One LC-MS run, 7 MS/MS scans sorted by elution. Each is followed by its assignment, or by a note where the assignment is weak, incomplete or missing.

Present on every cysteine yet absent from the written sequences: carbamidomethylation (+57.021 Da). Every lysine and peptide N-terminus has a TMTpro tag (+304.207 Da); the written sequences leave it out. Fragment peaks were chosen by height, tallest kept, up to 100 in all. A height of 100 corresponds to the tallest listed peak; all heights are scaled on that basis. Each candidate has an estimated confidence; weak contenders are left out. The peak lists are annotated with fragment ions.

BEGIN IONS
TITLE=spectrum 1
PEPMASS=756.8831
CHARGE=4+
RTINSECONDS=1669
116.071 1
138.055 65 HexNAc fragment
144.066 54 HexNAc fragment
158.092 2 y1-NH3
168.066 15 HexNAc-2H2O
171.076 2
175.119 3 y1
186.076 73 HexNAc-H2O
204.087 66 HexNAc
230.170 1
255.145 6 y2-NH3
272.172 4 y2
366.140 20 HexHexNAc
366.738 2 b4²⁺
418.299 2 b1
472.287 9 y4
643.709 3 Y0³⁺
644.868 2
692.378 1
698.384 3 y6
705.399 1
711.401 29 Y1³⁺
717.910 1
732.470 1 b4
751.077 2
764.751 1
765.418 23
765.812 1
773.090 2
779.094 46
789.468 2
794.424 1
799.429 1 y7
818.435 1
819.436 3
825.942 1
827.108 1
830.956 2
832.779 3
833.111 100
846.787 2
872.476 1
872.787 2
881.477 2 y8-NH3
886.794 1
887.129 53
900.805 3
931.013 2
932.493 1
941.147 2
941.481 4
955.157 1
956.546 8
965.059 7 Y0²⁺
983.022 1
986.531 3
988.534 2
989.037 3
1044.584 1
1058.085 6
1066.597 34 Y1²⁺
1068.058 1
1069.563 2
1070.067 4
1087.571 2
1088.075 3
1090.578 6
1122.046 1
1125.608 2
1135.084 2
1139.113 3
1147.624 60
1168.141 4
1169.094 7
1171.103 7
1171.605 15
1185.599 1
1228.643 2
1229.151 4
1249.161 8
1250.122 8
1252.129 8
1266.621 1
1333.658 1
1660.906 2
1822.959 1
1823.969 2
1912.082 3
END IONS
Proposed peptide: ISARPTTVTPETVPR plus O-linked sugar of composition HexNAc3Hex3 (+1095.397 Da), site not determined
Probability: 90%
Other possibilities: none

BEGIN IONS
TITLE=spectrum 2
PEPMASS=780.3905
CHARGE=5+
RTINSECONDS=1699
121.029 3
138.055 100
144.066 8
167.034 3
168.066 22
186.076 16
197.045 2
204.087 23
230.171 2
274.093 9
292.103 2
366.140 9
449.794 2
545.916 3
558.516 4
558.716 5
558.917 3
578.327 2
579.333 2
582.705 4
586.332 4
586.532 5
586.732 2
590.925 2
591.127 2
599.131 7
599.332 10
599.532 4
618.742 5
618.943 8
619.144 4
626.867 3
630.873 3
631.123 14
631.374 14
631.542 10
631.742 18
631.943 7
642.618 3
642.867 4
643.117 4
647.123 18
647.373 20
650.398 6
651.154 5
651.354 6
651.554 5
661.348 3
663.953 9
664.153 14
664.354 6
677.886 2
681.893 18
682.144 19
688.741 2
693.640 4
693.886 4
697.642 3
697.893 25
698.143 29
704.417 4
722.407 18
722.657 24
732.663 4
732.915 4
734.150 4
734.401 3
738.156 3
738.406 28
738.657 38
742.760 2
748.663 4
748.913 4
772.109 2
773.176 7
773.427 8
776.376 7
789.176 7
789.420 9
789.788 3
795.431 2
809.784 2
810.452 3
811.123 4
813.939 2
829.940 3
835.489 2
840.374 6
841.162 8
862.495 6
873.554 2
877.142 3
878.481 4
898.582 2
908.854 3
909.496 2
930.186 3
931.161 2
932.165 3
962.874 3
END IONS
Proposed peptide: none found

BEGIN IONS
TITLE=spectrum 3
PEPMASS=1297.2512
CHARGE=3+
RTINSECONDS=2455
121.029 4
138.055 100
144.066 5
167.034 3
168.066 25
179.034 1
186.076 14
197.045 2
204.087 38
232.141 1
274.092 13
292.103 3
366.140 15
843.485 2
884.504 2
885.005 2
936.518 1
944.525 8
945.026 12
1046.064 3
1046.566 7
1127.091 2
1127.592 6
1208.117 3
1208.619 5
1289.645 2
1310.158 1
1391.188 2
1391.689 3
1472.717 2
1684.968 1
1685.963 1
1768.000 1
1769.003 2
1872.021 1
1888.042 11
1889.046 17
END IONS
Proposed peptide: no reliable match

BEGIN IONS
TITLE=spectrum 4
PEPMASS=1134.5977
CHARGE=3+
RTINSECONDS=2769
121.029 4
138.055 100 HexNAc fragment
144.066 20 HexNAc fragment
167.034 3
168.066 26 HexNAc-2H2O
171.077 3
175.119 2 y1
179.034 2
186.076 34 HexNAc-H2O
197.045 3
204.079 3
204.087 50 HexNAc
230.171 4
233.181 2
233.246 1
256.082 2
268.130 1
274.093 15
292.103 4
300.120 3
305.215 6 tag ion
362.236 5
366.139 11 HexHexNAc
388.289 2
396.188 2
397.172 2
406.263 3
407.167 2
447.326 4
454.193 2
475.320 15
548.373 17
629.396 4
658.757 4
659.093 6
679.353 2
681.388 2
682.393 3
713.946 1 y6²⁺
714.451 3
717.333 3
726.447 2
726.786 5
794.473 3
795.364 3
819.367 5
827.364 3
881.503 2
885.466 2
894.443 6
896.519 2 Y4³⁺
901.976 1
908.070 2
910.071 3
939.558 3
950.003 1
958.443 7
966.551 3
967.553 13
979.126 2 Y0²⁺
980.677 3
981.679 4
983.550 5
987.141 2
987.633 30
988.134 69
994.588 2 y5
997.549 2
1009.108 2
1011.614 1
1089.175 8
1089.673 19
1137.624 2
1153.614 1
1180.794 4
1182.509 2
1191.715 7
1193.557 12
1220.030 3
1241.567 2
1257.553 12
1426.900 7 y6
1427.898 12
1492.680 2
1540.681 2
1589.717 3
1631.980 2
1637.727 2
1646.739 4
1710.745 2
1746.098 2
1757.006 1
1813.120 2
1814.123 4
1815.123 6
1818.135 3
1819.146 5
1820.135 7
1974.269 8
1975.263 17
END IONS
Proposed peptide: IIKKNLCR plus an N-glycan near 1445 Da; its composition is open
Probability: 90%
Other possibilities: none

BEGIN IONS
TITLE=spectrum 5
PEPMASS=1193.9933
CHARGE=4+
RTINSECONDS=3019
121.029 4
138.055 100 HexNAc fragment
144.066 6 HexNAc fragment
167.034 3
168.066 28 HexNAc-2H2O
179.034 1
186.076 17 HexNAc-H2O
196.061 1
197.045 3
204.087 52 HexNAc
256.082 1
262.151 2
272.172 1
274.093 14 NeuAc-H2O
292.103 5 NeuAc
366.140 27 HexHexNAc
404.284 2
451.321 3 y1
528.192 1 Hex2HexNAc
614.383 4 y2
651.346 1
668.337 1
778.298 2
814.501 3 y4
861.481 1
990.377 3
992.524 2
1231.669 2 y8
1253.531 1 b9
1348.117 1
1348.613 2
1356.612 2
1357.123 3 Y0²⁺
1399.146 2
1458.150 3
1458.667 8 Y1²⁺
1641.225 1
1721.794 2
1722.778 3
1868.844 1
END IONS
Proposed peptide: EGETCGAEDNDSCGISLYK carrying about 2060 Da of N-glycan of unsettled composition
Probability: 90%
Other possibilities: none

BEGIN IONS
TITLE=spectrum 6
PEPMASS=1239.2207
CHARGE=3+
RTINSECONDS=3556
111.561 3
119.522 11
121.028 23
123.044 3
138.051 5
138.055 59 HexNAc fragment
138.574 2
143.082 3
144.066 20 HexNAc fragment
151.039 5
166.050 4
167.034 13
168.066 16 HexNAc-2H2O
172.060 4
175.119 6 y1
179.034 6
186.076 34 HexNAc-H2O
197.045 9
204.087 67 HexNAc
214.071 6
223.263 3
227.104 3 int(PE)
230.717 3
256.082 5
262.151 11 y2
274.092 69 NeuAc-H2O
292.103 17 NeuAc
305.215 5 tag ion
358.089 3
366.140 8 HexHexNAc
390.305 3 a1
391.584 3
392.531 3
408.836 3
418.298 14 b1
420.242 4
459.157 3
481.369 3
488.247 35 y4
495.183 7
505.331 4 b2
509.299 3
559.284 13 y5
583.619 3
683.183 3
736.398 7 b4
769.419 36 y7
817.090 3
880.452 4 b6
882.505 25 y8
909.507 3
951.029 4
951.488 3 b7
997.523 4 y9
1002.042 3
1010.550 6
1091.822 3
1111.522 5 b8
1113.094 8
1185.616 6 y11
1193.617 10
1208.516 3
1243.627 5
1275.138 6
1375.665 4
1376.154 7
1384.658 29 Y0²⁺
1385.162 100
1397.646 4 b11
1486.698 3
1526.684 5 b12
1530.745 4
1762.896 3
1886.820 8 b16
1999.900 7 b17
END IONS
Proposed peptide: LSACGSACQGTEGSTDLPLAPESR, carrying O-linked sugar of composition HexNAc1Hex1NeuAc2 (+947.323 Da) at an undetermined site
Probability: 90%
Other possibilities: none

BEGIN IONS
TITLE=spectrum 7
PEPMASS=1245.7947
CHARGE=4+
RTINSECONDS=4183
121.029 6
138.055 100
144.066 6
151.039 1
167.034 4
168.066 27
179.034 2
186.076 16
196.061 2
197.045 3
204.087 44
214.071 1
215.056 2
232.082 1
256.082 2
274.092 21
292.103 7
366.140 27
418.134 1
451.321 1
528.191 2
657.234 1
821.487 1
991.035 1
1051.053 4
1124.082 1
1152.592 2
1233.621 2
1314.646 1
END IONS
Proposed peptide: unassigned

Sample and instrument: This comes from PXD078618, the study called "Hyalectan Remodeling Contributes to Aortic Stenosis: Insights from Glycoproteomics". Species: Homo sapiens. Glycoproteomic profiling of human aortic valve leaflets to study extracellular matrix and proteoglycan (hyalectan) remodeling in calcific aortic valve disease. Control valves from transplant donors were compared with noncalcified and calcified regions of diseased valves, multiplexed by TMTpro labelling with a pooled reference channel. Sample conditions: material: aortic valve leaflet; extract: guanidine HCl extract, glycopeptide enriched (HILIC-Z); multiplexed groups: control valve, noncalcified and calcified regions of diseased valve, pooled reference. Proteins were proteolysed with trypsin. Precursors were fragmented using HCD; instrument: Orbitrap Ascend.